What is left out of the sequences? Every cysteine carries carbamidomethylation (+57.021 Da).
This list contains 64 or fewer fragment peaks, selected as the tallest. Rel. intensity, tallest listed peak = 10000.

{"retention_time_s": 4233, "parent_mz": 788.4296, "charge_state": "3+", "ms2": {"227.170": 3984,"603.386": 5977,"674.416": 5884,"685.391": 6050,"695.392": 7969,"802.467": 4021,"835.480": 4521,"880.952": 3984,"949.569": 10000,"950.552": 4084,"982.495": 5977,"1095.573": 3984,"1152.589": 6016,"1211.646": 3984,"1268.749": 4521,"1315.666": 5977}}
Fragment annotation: 603.386: y(5); 674.416: y(6) +A; 802.467: y(7) +Q; 695.392: b(7); 982.495: b(10) +ASE; 1095.573: b(11) +L; 1152.589: b(12) +G; 1315.666: b(13) +Y; 880.952: b(17) 2+
First choice: LRDPAAAASELGYVFQAITLTR
Probability correct: 90%
Calculated mass: 2362.2645 Da; Matched intensity: 57%; Bonds covered: 8 of 21; Species: Mus musculus; Observed mass: 2362.267 Da; Stretches of unproven order: L1-A7, A8-E10, V14-F15, I18-R22

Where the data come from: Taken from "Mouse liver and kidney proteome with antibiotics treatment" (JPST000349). The sample comes from Mus musculus. Liver and kidney membrane fractions (crude and plasma membrane), digested and analysed on a TripleTOF 5600 in information-dependent acquisition mode. The sample: material: liver. Enzyme used for proteolysis: trypsin. Source instrument: TripleTOF 5600.